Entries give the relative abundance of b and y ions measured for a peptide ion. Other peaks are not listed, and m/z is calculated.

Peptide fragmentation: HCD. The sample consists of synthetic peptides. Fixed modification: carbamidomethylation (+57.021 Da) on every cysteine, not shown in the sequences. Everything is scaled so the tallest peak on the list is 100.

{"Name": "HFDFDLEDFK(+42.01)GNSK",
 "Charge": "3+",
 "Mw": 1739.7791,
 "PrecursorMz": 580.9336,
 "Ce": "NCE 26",
 "MZ": [147.113, 234.145, 285.135, 288.161, 331.632, 348.188, 361.695, 388.174, 400.162, 405.209, 419.209, 452.695, 483.730, 540.272, 547.230, 575.315, 662.257, 722.383, 775.341, 837.410, 904.384, 966.453, 1019.411, 1166.479],
 "intensity": [4, 9, 8, 4, 2, 4, 15, 7, 6, 59, 7, 2, 1, 1, 11, 45, 100, 30, 68, 71, 17, 21, 29, 9],
 "ann": ["y1", "y2", "b2", "y5++", "b5++", "y3", "y6++", "b6++", "b3", "y4", "y7++", "b7++", "y8++", "y9++", "b4", "y5", "b5", "y6", "b6", "y7", "b7", "y8", "b8", "b9"]}

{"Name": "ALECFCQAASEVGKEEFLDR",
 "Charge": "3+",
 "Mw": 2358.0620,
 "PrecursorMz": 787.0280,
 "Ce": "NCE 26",
 "MZ": [175.119, 185.128, 290.146, 314.171, 403.230, 468.743, 474.202, 497.254, 546.788, 550.298, 611.309, 621.270, 654.825, 679.341, 690.344, 725.862, 789.892, 808.384, 869.907, 909.359, 936.479, 943.441, 980.396, 993.500, 1023.456, 1051.434, 1087.978, 1092.568, 1144.520, 1221.611, 1267.508, 1308.643, 1379.680, 1450.717],
 "intensity": [11, 62, 2, 18, 2, 2, 10, 11, 6, 7, 4, 5, 15, 7, 25, 36, 37, 12, 84, 2, 5, 86, 2, 18, 100, 2, 81, 6, 1, 4, 1, 9, 6, 4],
 "ann": ["y1", "b2", "y2", "b3", "y3", "y7++", "b4", "y8++", "y9++", "y4", "y10++", "b5", "y11++", "y5", "y12++", "y13++", "y14++", "y6", "y15++", "b7", "y7", "y16++", "b8", "y8", "y17++", "b9", "y18++", "y9", "y19++", "y10", "b11", "y11", "y12", "y13"]}

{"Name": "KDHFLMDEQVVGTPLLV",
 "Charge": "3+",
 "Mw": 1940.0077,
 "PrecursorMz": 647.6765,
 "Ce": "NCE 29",
 "MZ": [118.086, 231.170, 441.307, 572.758, 622.292, 641.341, 671.827, 700.337, 750.861, 799.388, 855.930, 912.472, 1144.509, 1243.578, 1342.646],
 "intensity": [56, 59, 9, 26, 53, 12, 26, 26, 100, 26, 65, 15, 6, 9, 9],
 "ann": ["y1", "y2", "y4", "b9++", "b10++", "b5", "b11++", "b12++", "b13++", "b14++", "b15++", "b16++", "b9", "b10", "b11"]}

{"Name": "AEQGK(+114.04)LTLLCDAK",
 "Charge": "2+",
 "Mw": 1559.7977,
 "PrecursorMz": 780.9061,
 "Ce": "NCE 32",
 "MZ": [147.113, 201.087, 218.150, 329.146, 333.177, 493.208, 588.326, 606.292, 628.305, 719.376, 741.389, 820.423, 933.507, 1175.645, 1232.667, 1343.662],
 "intensity": [28, 25, 43, 18, 25, 62, 8, 52, 14, 43, 11, 86, 100, 19, 73, 10],
 "ann": ["y1", "b2", "y2", "b3", "y3", "y4", "y9++", "y5", "b5", "y6", "b6", "y7", "y8", "y9", "y10", "b11"]}

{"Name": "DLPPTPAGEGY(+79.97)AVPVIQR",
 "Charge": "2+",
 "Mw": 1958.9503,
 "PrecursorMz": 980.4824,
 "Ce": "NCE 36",
 "MZ": [175.119, 229.118, 303.178, 326.171, 416.262, 612.383, 711.451, 718.850, 782.488, 866.427, 1025.518, 1082.539, 1268.604, 1339.641, 1436.693, 1537.741, 1634.794],
 "intensity": [24, 4, 16, 3, 21, 94, 5, 44, 14, 100, 5, 33, 32, 4, 46, 6, 6],
 "ann": ["y1", "b2", "y2", "b3", "y3", "y5", "y6", "y13++", "y7", "y16++", "y8", "y9", "y11", "y12", "y13", "y14", "y15"]}